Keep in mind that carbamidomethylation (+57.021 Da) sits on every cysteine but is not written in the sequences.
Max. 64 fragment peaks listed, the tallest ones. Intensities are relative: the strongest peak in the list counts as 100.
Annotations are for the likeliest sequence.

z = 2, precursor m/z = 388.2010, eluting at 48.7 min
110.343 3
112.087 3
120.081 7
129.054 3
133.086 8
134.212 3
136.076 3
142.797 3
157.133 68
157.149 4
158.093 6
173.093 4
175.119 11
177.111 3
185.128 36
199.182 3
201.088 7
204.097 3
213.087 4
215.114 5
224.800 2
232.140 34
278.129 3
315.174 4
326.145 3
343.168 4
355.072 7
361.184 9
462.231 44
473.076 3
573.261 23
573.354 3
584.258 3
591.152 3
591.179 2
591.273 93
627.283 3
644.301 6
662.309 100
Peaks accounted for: 175.119 y1 +R; 232.140 y2 +G; 361.184 y3 +E; 462.231 y4 +T; 591.273 y5 +E; 662.309 y6 +A; 185.128 b2 +LA; 158.093 y1-NH3; 215.114 y2-NH3; 343.168 y3-H2O; 573.261 y5-H2O; 644.301 y6-H2O; 157.133 a2; 173.093 int(AE-CO); 201.088 int(AE); 112.087 R-NH3 immonium
Rank 1: LAETEGR - 0.99
Mods: none
Molecular formula: C31H54N10O13
Bonds covered: 6 of 6
From protein: Keratin, type I cytoskeletal 10 (KRT10, P13645)
Species: Homo sapiens
Observed mass: 774.387 Da
Termini: one end was not made by the enzyme

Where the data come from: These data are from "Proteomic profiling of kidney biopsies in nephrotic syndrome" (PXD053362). This one is from Homo sapiens. The sample: material: laser-microdissected kidney biopsy tissue (FFPE); clinical group: idiopathic nephrotic syndrome. Proteins were cut into peptides with trypsin. Spectra were acquired by HCD fragmentation; the instrument was Orbitrap Exploris 480.